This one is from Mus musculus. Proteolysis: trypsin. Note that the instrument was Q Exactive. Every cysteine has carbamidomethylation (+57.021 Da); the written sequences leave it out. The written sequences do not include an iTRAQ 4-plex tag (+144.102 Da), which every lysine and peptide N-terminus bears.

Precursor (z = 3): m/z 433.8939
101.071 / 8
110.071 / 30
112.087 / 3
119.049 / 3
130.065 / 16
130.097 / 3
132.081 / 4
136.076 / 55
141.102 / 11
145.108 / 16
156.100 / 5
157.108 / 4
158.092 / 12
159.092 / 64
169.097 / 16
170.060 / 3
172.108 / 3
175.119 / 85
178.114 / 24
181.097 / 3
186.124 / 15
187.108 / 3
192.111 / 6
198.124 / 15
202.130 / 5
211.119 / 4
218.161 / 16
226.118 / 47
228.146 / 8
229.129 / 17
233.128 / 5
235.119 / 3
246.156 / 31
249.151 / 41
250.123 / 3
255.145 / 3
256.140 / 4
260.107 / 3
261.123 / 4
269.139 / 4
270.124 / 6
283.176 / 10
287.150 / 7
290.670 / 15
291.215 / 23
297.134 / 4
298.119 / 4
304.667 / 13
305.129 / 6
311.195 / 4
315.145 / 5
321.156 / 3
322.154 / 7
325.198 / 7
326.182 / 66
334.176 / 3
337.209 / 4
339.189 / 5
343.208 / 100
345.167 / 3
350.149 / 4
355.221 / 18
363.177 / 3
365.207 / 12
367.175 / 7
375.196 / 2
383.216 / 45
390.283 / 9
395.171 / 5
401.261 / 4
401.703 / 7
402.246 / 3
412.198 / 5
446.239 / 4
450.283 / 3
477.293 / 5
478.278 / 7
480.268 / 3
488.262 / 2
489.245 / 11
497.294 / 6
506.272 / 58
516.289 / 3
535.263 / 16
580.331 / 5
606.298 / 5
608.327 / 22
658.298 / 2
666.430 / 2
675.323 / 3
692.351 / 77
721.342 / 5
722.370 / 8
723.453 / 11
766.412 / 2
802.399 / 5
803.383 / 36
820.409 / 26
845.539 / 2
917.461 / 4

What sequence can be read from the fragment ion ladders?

The precursor has m/z 433.8939 and charge 3+, which gives a neutral mass of 1298.660 Da.

Reading from the C-terminal end, the y series starts at water plus a proton (19.018):
y1 175.119: +156.101 = R
y3 343.208: +168.089 = a gap, perhaps A + P
y4 506.272: +163.064 = Y
y5 692.351: +186.079 = W
y6 820.409: +128.058 = Q
y7 917.461: +97.052 = P
Subtract the last y ion from the whole peptide (MH+): 382.21 = a gap, perhaps H + T, after taking off the terminal +144.10

b-ion series, N-terminus onward, starting at 1.007 (a proton):
b1 246.156: +245.149 = T with the terminal +144.10
b2 383.216: +137.060 = H
b3 480.268: +97.052 = P
b4 608.327: +128.059 = Q

What the steps support is THPQWY<168.089>R; they leave the rest open.

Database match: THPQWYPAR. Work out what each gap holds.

168.089 Da is PA, whose residues add up to 168.090.
Whole peptide: calculated 1298.664 Da, measured 1298.660.

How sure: 0.99
Fragment assignments: {"175.119": "y1", "343.208": "y3", "172.108": "y3++", "506.272": "y4", "692.351": "y5", "820.409": "y6", "917.461": "y7", "246.156": "b1", "383.216": "b2", "192.111": "b2++", "480.268": "b3", "608.327": "b4", "304.667": "b4++", "157.108": "y1-H2O", "158.092": "y1-NH3", "228.146": "y2-H2O", "229.129": "y2-NH3", "325.198": "y3-H2O", "326.182": "y3-NH3", "488.262": "y4-H2O", "489.245": "y4-NH3", "675.323": "y5-NH3", "803.383": "y6-NH3", "365.207": "b2-H2O", "218.161": "a1", "355.221": "a2", "580.331": "a4", "141.102": "internal PA-CO", "169.097": "internal PA", "198.124": "internal PQ-CO", "226.118": "internal PQ", "233.128": "internal YP-CO", "235.119": "internal HP", "261.123": "internal YP", "287.150": "internal QW-CO", "315.145": "internal QW", "322.154": "internal WY-CO", "350.149": "internal WY", "363.177": "internal HPQ", "412.198": "internal PQW", "101.071": "Q immonium", "110.071": "H immonium", "112.087": "R-NH3 immonium", "136.076": "Y immonium", "159.092": "W immonium", "145.108": "intact tag"}